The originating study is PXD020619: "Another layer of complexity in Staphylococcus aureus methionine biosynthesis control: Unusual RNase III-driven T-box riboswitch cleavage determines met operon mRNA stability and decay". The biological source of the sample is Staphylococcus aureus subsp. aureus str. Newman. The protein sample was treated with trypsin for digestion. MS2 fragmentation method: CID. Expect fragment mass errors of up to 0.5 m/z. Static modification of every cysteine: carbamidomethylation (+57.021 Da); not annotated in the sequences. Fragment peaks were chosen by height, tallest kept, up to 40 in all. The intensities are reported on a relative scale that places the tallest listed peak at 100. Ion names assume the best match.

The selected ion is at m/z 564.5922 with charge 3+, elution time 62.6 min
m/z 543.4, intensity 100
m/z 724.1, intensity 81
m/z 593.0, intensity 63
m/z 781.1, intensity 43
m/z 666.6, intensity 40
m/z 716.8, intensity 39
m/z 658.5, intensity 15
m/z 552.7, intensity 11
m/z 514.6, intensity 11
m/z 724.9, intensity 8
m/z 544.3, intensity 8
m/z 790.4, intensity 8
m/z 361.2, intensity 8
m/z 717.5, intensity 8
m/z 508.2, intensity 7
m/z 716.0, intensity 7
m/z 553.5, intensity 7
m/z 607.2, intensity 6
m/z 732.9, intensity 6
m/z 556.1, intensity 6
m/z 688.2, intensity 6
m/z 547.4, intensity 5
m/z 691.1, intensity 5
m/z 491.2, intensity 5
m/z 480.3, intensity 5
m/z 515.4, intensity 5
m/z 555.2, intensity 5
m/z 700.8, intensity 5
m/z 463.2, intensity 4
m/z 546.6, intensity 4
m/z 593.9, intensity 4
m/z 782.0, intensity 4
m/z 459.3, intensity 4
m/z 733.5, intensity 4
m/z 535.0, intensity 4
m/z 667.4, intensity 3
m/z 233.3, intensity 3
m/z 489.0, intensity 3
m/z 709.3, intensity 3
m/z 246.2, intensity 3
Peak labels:
* 717.5 = y6
* 514.6 = y9^2+ +PVD
* 543.4 = y10^2+ +G
* 593.0 = y11^2+ +V
* 666.6 = y12^2+ +F
* 724.1 = y13^2+ +D
* 781.1 = y14^2+ +N
* 246.2 = b2 +MN
* 361.2 = b3 +D
* 508.2 = b4 +F
* 607.2 = b5 +V
* 491.2 = b4-17
Top hit: MNDFVGPVDHGAYNR [near certain, 99%]
Modified residues: none
Formula: C73H106N22O23S
Monoisotopic mass: 1690.7522 Da
Mass error: +1.5 ppm
Explained intensity: 66%
Bonds covered: 7 of 14
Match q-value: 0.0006
Protein match: pyridoxal kinase (thiD, A0A0H3K777)
Location: 251-265
Observed mass: 1690.755 Da
Order not fixed by the main ion series: P7-D9, H10-R15